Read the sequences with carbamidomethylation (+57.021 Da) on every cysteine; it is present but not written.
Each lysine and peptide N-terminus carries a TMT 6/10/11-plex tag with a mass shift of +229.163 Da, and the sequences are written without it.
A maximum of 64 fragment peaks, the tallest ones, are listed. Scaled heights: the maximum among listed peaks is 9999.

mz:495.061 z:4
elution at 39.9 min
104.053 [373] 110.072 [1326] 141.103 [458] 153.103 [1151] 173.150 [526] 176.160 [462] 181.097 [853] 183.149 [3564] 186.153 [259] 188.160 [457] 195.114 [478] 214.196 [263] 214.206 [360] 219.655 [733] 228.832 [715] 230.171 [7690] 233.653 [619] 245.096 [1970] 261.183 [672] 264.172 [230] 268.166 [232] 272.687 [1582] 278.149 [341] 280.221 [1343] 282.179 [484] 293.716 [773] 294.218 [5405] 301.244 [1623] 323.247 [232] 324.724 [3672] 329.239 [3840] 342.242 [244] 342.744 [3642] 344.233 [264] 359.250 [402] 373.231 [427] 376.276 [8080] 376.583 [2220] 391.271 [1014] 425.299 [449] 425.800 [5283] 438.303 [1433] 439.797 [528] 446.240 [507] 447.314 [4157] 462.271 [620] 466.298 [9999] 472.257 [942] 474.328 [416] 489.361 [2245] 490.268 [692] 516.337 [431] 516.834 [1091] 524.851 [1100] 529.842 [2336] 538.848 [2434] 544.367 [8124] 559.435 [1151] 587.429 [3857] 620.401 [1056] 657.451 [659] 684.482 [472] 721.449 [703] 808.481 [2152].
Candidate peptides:
1. KPPPPTPM[+15.9949]IPAK | high
PTMs: oxidation on M8
Theoretical neutral mass: 1976.2101 Da
Matched intensity: 48%
Bonds covered: 9 of 11
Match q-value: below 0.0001
Protein match: Titin (Ttn, A2ASS6)
Protein positions: 9900-9911
Peak assignments:
544.37 y3
376.28 y1
230.17 cleaved tag
294.22 b1^2+
447.31 y2
587.43 b1
342.74 b2^2+
538.85 b6^2+
529.84 b6-H2O^2+
272.69 y3^2+
559.44 a1
391.27 b3^2+
490.27 int. PPPPT
657.45 y4
439.80 b4^2+
282.18 int. IPA
684.48 b2
359.25 y1-NH3
104.05 immonium M
264.17 y3-NH3^2+

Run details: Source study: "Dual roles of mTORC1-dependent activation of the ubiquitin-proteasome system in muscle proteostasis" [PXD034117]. organism=Mus musculus. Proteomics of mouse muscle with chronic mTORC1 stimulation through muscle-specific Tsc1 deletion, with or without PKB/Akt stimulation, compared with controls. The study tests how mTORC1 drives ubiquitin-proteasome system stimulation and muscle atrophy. Conditions of this sample: material: skeletal muscle. Digestion was done with trypsin. The mass spectrometer was Q Exactive HF.